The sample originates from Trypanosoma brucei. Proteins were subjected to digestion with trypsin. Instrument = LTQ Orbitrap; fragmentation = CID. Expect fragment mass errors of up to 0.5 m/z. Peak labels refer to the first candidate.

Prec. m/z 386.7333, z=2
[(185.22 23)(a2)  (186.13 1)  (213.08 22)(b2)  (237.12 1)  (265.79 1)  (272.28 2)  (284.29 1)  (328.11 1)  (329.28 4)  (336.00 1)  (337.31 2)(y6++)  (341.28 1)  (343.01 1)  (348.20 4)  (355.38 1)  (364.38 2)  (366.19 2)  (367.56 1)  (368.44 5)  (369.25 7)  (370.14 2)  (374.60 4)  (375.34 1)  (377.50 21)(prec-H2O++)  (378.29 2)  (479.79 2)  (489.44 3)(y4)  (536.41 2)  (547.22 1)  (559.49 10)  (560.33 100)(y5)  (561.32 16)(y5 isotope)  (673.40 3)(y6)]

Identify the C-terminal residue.
Lysine, written K.

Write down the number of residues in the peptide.
It contains 7 residues.

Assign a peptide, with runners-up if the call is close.
1. VIADNLK (highly likely, 90%)

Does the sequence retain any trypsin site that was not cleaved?
Zero missed sites.